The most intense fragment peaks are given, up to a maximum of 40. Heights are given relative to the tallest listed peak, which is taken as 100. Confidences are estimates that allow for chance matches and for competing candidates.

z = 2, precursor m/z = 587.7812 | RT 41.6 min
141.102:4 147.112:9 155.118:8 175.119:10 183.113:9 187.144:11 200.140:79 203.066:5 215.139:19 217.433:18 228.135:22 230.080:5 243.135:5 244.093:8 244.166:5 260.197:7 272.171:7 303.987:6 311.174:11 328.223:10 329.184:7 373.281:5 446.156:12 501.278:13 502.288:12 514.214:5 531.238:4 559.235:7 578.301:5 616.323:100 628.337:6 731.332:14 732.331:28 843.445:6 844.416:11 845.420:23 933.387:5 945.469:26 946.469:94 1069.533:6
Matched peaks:
y1 +R: 175.119
y6: 616.323
y8 +NI: 843.445
b2 +SD: 203.066
b4 +EN: 446.156
b5 +I: 559.235
a5: 531.238
internal PGGV: 311.174
Possible peptides: {"SDENIPGGVMR": 0.99}
Modified residues: none
Formula: C47H79N15O18S
Monoisotopic mass: 1173.5448 Da
Precursor error: +2.6 ppm
Intensity explained: 24%
Bonds covered: 5 of 10
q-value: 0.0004
Protein match: Carboxypeptidase D (CPD, E1BLR9)
Residues: 1141-1151
Measured neutral mass: 1173.548 Da
Probable second peptide in the scan: NITLDDASAPR (2+, m/z 586.80): b2 228.135, y2 272.171, b3 329.184, y5 501.278, y7 731.332, y8 844.416, y9 945.469

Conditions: Taxonomy: Bos taurus. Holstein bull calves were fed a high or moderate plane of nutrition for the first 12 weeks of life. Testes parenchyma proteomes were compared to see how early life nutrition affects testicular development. The sample: material: testes parenchyma. The peptides come from proteins digested with trypsin. Spectra were acquired by HCD fragmentation; the instrument was Q Exactive.